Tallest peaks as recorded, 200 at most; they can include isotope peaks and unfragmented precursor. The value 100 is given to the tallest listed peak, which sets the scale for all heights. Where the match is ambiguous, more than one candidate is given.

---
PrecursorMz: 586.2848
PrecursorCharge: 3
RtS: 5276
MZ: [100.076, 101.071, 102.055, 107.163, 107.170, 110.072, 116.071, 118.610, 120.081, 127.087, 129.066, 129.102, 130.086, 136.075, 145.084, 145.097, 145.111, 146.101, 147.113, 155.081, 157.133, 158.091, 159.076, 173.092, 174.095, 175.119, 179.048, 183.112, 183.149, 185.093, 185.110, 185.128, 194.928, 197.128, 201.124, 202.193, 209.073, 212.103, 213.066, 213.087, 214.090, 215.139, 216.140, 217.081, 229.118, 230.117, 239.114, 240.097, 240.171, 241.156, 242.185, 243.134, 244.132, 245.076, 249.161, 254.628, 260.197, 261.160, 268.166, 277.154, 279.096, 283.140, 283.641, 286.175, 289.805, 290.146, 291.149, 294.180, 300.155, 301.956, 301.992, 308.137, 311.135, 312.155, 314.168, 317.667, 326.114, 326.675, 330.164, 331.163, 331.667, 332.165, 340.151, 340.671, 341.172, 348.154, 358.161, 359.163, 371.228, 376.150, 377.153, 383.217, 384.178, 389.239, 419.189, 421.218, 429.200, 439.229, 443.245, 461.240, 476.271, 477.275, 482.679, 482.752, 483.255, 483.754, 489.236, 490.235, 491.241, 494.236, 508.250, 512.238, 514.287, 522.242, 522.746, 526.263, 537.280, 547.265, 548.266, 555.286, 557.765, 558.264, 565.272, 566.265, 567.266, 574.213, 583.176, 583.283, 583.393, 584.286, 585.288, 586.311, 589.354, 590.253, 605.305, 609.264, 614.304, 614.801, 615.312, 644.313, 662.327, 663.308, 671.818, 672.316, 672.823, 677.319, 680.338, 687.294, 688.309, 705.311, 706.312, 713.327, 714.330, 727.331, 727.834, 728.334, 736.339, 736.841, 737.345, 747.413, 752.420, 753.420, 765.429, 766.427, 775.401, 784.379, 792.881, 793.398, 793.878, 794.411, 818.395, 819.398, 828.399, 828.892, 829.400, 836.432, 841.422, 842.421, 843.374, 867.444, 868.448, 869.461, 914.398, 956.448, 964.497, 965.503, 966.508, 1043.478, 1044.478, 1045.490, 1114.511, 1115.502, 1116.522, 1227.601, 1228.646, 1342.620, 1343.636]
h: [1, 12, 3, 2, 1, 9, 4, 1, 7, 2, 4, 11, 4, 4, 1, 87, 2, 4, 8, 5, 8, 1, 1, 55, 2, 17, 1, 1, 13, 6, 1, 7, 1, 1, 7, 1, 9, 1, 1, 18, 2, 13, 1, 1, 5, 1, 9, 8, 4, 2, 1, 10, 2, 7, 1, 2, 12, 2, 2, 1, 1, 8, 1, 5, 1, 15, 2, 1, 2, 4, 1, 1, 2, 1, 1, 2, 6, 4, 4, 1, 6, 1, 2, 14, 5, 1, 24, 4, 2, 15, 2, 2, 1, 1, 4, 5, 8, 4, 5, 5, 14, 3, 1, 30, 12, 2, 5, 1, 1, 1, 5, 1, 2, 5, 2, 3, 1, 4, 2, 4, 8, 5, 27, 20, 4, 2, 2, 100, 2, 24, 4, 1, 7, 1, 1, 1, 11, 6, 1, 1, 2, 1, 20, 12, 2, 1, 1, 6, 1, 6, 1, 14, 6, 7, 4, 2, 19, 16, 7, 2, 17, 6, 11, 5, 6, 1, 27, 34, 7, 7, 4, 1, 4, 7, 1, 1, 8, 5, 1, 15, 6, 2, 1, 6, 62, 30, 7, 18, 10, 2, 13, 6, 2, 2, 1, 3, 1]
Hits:
  TALEDLASDKFFEDR | high, 99%
Formula: C77H117N19O28 | Mass error: +0.6 ppm | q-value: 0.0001 | Measured neutral mass: 1755.833 Da
Annotated peaks: 102.055 (imm E), 120.081 (imm F), 145.097 (a2), 146.101 (a2 iso1), 155.081 (b2-H2O), 158.091 (y1-NH3), 173.092 (b2), 174.095 (b2 iso1), 175.119 (y1), 268.166 (b3-H2O), 286.175 (b3), 290.146 (y2), 291.149 (y2 iso1), 300.155 (int. DLA), 331.163 (int. SDK), 340.151 (int. LED-H2O), 358.161 (int. LED), 359.163 (int. LED iso1), 419.189 (y3), 421.218 (y6++), 429.200 (int. ALED), 512.238 (b5-H2O), 522.242 (y8++), 522.746 (y8++ iso1), 557.765 (y9++), 558.264 (y9++ iso1), 614.304 (y10++), 614.801 (y10++ iso1), 663.308 (y11-NH3++), 671.818 (y11++), 672.316 (y11++ iso1), 672.823 (y11++ iso2), 713.327 (y5), 714.330 (y5 iso1), 727.331 (y12-H2O++), 727.834 (y12-H2O++ iso1), 728.334 (y12-H2O++ iso2), 736.339 (y12++), 736.841 (y12++ iso1), 737.345 (y12++ iso2), 792.881 (y13++), 828.399 (y14++), 841.422 (y6), 842.421 (y6 iso1), 956.448 (y7), 1043.478 (y8), 1044.478 (y8 iso1), 1045.490 (y8 iso2), 1114.511 (y9), 1227.601 (y10), 1342.620 (y11)
Further peaks fit a co-eluting peptide: HTSLSGPIPDYISELK, charge 3, m/z 586.31; its peaks: 147.113 (y1), 239.114 (b2), 260.197 (y2), 389.239 (y3), 439.229 (b4), 476.271 (y4), 526.263 (b5), 583.283 (b6), 589.354 (y5), 680.338 (b7), 752.420 (y6), 867.444 (y7), 964.497 (y8)

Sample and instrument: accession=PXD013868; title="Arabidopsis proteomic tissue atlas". Sample from Arabidopsis thaliana. Digestion protease: trypsin. MS instrument: Q Exactive HF | fragmentation: HCD.